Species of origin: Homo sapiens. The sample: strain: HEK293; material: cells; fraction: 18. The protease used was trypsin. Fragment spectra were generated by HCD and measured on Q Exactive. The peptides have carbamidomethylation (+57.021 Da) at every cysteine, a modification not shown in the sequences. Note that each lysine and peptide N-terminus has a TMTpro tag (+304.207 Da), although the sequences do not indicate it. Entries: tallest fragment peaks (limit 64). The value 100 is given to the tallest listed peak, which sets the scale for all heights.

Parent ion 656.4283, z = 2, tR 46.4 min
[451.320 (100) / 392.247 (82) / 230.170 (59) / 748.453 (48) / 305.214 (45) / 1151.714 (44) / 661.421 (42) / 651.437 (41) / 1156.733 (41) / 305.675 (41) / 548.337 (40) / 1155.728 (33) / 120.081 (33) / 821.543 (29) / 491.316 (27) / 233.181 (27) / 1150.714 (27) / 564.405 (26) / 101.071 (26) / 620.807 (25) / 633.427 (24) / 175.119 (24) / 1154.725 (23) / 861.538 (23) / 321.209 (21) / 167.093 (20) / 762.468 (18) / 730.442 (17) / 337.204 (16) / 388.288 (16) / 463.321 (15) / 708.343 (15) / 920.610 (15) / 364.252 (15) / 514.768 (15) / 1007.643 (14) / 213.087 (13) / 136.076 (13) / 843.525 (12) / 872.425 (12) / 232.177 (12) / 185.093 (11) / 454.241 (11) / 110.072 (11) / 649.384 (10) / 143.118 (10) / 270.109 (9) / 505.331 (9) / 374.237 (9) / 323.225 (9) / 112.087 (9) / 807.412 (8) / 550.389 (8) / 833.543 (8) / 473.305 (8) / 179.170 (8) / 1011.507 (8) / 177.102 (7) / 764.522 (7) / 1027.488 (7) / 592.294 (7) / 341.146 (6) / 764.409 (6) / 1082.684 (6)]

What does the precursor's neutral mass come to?
1310.842 Da, the result of (m/z minus 1.00728) times 2.

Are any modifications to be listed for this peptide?
No.

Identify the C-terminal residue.
K, lysine.

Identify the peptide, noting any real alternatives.
SVGLSIK, 99%

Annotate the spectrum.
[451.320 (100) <y1> / 392.247 (82) <b1> / 230.170 (59) <?> / 748.453 (48) <b5> / 305.214 (45) <whole tag> / 1151.714 (44) <?> / 661.421 (42) <b4> / 651.437 (41) <y3> / 1156.733 (41) <?> / 305.675 (41) <?> / 548.337 (40) <b3> / 1155.728 (33) <?> / 120.081 (33) <?> / 821.543 (29) <y5> / 491.316 (27) <b2> / 233.181 (27) <?> / 1150.714 (27) <?> / 564.405 (26) <y2> / 101.071 (26) <?> / 620.807 (25) <?> / 633.427 (24) <y3-H2O> / 175.119 (24) <?> / 1154.725 (23) <?> / 861.538 (23) <b6> / 321.209 (21) <?> / 167.093 (20) <?> / 762.468 (18) <?> / 730.442 (17) <b5-H2O> / 337.204 (16) <?> / 388.288 (16) <?> / 463.321 (15) <a2> / 708.343 (15) <?> / 920.610 (15) <y6> / 364.252 (15) <a1> / 514.768 (15) <?> / 1007.643 (14) <?> / 213.087 (13) <?> / 136.076 (13) <?> / 843.525 (12) <b6-H2O> / 872.425 (12) <?> / 232.177 (12) <?> / 185.093 (11) <?> / 454.241 (11) <?> / 110.072 (11) <?> / 649.384 (10) <?> / 143.118 (10) <?> / 270.109 (9) <?> / 505.331 (9) <?> / 374.237 (9) <?> / 323.225 (9) <?> / 112.087 (9) <?> / 807.412 (8) <?> / 550.389 (8) <?> / 833.543 (8) <a6> / 473.305 (8) <b2-H2O> / 179.170 (8) <?> / 1011.507 (8) <?> / 177.102 (7) <?> / 764.522 (7) <y4> / 1027.488 (7) <?> / 592.294 (7) <?> / 341.146 (6) <?> / 764.409 (6) <?> / 1082.684 (6) <?>]